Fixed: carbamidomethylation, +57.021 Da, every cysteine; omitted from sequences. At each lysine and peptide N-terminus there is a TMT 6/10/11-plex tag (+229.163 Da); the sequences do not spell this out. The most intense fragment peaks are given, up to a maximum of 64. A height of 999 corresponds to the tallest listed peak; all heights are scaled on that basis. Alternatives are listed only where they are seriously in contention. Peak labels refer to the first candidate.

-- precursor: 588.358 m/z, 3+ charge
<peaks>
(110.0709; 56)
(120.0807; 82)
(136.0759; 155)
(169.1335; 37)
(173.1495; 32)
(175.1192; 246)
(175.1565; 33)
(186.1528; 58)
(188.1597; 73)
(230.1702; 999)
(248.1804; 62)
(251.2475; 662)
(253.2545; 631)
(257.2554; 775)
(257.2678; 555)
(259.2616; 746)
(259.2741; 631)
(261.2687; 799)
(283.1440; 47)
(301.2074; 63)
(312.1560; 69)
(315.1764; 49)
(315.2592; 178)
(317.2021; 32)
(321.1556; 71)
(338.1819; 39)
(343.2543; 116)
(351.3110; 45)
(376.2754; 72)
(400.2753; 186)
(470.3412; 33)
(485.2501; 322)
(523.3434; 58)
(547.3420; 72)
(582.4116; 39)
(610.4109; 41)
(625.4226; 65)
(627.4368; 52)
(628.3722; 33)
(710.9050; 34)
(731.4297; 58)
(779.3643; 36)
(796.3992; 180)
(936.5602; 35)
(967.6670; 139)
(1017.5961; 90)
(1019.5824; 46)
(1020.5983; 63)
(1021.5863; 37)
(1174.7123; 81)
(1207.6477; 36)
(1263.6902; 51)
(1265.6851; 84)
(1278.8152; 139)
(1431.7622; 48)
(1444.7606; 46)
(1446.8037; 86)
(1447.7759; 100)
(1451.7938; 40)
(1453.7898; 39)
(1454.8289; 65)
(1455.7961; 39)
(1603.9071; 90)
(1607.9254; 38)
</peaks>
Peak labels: 175.1192 is y_1+, 338.1819 is y_2+, 485.2501 is y_3+, 796.3992 is y_6+, 710.9050 is y_10++, 343.2543 is b_1+, 400.2753 is b_2+, 610.4109 is b_4+, 967.6670 is b_5+, 1278.8152 is b_8+, 321.1556 is y_2-NH3+, 779.3643 is y_6-NH3+, 315.2592 is a_1+, 120.0807 is imm F, 136.0759 is imm Y, 230.1702 is intact tag
First choice: IGPIKPVDFYR, very high, 99%
Backbone bonds with an ion: 7 of 10 | Source protein: Bleomycin hydrolase (MGAL_10B074276, A0A8B6C004) | Taxon: Mytilus galloprovincialis | Measured neutral mass: 1762.052 Da | Order not shown by the fragments: P3-I4, P6-D8

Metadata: Material from Mytilus galloprovincialis was analysed. Enzyme: trypsin. Note that the instrument was LTQ Orbitrap Elite.